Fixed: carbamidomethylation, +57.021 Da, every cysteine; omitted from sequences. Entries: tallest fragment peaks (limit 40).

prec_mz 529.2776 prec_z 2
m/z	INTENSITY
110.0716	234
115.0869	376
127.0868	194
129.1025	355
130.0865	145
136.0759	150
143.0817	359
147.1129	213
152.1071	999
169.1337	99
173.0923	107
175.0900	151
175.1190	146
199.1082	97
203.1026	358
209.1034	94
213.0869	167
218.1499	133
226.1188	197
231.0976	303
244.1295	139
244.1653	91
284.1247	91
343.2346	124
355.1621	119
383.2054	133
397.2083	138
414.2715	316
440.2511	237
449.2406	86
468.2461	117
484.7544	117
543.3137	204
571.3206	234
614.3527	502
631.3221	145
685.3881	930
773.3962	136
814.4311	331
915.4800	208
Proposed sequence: AATEAAEK[Crotonyl]AK
Confidence: 0.99
Modifications: crotonylation on K8
Formula: C45H76N12O17
Monoisotopic mass: 1056.5451 Da
Precursor mass error: -4.2 ppm
Explained intensity: 64%
Backbone bonds with an ion: 8 of 9
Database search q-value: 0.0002
Precursor neutral mass: 1056.541 Da
Ion assignments: 115.0869 (a2) | 129.1025 (y1-H2O) | 130.0865 (y1-NH3) | 143.0817 (b2) | 147.1129 (y1) | 173.0923 (int AT) | 203.1026 (int TE-CO) | 213.0869 (int TE-H2O) | 218.1499 (y2) | 226.1188 (b3-H2O) | 231.0976 (int TE) | 244.1295 (b3) | 355.1621 (b4-H2O) | 397.2083 (int AEK[Crotonyl]) | 414.2715 (y3) | 449.2406 (y8-H2O^2) | 468.2461 (int AAEK[Crotonyl]) | 484.7544 (y9-H2O^2) | 543.3137 (y4) | 614.3527 (y5) | 685.3881 (y6) | 814.4311 (y7) | 915.4800 (y8)

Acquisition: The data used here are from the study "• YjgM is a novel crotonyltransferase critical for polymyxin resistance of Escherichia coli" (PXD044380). Sample from Escherichia coli. The sample: material: whole-cell protein; genotype: wild type; extract: crotonyl-lysine peptide enrichment. Peptides were produced with trypsin as the protease. Tandem mass spectra were obtained on Q Exactive by means of HCD fragmentation.